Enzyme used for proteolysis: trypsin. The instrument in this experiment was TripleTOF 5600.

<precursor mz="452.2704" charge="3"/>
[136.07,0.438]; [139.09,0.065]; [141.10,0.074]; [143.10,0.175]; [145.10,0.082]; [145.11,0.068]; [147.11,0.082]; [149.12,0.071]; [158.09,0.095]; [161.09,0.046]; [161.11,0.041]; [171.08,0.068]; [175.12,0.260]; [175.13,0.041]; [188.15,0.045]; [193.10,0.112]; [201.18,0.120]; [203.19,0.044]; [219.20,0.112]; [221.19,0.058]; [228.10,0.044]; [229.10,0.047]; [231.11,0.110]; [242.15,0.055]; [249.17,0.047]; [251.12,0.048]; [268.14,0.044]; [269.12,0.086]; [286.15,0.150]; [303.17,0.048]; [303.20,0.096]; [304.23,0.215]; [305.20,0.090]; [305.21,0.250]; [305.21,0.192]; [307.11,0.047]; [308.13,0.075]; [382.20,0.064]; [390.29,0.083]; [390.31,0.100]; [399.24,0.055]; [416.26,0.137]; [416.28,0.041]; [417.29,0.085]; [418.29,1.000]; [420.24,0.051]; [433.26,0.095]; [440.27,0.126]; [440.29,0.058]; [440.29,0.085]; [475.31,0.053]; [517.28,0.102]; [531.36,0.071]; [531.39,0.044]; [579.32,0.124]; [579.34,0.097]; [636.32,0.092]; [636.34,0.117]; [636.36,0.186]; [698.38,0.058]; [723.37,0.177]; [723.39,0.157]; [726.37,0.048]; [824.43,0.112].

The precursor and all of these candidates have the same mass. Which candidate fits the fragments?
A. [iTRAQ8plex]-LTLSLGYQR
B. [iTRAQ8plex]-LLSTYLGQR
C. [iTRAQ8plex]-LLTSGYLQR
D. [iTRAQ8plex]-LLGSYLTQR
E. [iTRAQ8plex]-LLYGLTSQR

It's C: [iTRAQ8plex]-LLTSGYLQR. How many b and y ions does each candidate match? 5 for A, 6 for B, 9 for C, 5 for D and 5 for E.

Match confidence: near certain, 99%
Annotated peaks: y(1)+ at 175.12; y(2)+ at 303.17; y(3)+ at 416.26; y(4)+ at 579.32; y(5)+ at 636.34; y(6)+ at 723.37; y(7)+ at 824.43; b(1)+ at 418.29; b(2)+ at 531.39; y(1)-NH3+ at 158.09; y(2)-NH3+ at 286.15; y(3)-NH3+ at 399.24; a(1)+ at 390.31; Y immonium at 136.07; intact tag at 305.21